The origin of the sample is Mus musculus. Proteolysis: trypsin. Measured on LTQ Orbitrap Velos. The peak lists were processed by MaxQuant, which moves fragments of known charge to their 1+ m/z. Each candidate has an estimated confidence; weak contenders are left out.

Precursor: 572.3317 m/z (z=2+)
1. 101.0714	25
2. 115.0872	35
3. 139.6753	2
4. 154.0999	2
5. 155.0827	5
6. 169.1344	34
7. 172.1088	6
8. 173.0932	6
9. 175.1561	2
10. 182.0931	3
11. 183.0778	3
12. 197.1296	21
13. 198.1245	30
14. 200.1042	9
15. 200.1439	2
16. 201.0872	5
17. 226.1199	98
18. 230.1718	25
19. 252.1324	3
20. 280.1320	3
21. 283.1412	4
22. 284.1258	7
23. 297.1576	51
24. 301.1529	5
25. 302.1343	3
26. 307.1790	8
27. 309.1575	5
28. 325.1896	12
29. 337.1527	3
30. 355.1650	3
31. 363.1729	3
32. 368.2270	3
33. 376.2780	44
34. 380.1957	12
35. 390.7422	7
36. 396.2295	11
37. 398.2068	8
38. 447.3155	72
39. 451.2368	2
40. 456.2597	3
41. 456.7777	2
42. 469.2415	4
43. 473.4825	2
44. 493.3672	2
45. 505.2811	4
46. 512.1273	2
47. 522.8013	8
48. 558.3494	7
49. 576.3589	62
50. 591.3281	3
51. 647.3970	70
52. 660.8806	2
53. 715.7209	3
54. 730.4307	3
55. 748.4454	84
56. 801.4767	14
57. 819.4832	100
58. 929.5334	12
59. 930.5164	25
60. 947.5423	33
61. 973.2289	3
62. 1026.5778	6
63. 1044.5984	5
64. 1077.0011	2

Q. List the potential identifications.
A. VPQATAEAK(tmt) (very high, 99%)

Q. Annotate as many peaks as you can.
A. 376.2780 (y1) | 447.3155 (y2) | 576.3589 (y3) | 647.3970 (y4) | 748.4454 (y5) | 819.4832 (y6) | 947.5423 (y7) | 1044.5984 (y8) | 522.8013 (y8++) | 197.1296 (b2) | 325.1896 (b3) | 396.2295 (b4) | 558.3494 (y3-H2O) | 730.4307 (y5-H2O) | 801.4767 (y6-H2O) | 929.5334 (y7-H2O) | 930.5164 (y7-NH3) | 1026.5778 (y8-H2O) | 307.1790 (b3-H2O) | 169.1344 (a2) | 155.0827 (int AT-H2O) | 172.1088 (int QA-CO) | 173.0932 (int AT) | 183.0778 (int AE-H2O) | 198.1245 (int PQ-CO) | 200.1042 (int QA) | 201.0872 (int AE) | 226.1199 (int PQ) | 283.1412 (int QAT-H2O) | 284.1258 (int TAE-H2O) | 297.1576 (int PQA) | 301.1529 (int QAT) | 302.1343 (int TAE) | 398.2068 (int PQAT) | 469.2415 (int PQATA) | 101.0714 (Q immonium) | 230.1718 (intact tag)

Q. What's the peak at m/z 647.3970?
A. m/z 647.3970 is assigned as y4, that is, the last 4 residues (AEAK), charge 1+.

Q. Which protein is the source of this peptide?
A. Cell cycle exit and neuronal differentiation protein 1 (Cend1, Q9JKC6), residues 17 to 25.

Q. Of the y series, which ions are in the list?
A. y1, y2, y3, y4, y5, y6, y7 and y8.

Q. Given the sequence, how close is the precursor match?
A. The error is -0.9 ppm relative to the theoretical m/z of 572.3322.